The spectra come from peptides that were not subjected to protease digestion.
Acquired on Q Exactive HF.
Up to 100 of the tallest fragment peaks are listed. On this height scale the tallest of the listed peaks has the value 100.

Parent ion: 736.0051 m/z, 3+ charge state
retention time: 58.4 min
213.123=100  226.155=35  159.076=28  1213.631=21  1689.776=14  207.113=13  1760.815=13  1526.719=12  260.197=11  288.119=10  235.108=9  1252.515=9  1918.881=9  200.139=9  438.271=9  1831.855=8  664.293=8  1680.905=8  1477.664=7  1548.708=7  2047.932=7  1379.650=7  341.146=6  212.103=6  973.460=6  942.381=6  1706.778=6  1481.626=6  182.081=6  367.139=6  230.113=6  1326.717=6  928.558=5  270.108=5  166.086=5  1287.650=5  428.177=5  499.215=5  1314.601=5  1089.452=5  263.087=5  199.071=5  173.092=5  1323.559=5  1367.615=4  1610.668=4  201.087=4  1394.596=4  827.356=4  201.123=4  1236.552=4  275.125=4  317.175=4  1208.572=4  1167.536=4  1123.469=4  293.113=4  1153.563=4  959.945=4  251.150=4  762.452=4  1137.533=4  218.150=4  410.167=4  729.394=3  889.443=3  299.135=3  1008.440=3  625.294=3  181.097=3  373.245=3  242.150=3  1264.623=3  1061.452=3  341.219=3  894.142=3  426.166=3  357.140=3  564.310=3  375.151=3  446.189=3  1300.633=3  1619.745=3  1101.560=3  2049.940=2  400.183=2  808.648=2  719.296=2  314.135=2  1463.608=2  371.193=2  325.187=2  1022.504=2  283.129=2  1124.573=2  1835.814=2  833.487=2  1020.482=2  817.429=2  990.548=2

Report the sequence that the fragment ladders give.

Precursor m/z 736.0051, charge 3+, neutral mass 2204.993 Da.

Series: y; read from: C-terminus; start: water plus a proton (19.018):
y2 213.123: +194.105 = a mass that would fit P + P
y3 341.219: +128.096 = K
y4 438.271: +97.052 = P
y ion 729.394: +291.123 = a gap that fits Q + Y (order open)
y ion 973.460: +244.066 = a gap that fits D + E (order open)
y ion 1101.560: +128.100 = K
y ion 1264.623: +163.063 = Y
y ion 1379.650: +115.027 = D
y ion 1526.719: +147.069 = F
y ion 1689.776: +163.057 = Y
y ion 1760.815: +71.039 = A
y ion 1831.855: +71.040 = A
y ion 1918.881: +87.026 = S
y ion 2047.932: +129.051 = E
MH+ - last y ion: 158.07 = a gap that fits A + S, or G + T (order open)

The b series goes from the N-terminus, and its starting value is a proton (1.007):
b2 159.076: +158.069 = a gap that fits A + S, or G + T (order open)
b3 288.119: +129.043 = E
b4 375.151: +87.032 = S
b5 446.189: +71.038 = A
b ion 827.356: +381.167 = an unread stretch
b ion 942.381: +115.025 = D

These singly charged ions give only part of the sequence: [gap 158.069]ESAAYFDYK[gap 244.066][gap 291.123]PK[gap 194.105].

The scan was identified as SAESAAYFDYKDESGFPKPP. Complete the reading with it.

Gap 158.069 -> SA (158.069)
Gap 244.066 -> DE (244.070)
Gap 291.123 -> SGF (291.122)
Gap 194.105 -> PP (194.106)
Peptide mass: 2204.990 Da (calculated).

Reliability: 99%
Peak assignments:
y2 213.12
y3 341.22
y4 438.27
y7 729.39
y9 973.46
y10 1101.56
y11 1264.62
y12 1379.65
y13 1526.72
y14 1689.78
y15 1760.82
y16 1831.86
y17 1918.88
y17 2+ 959.95
y18 2047.93
b2 159.08
b3 288.12
b4 375.15
b5 446.19
b8 827.36
b9 942.38
b3-H2O 270.11
b4-H2O 357.14
b5-H2O 428.18
b6-H2O 499.22
internal AE-CO 173.09
internal AE 201.09
internal AY-CO 207.11
internal SAA-H2O 212.10
internal PK 226.16
internal SAA 230.11
internal AY 235.11
internal YFD 426.17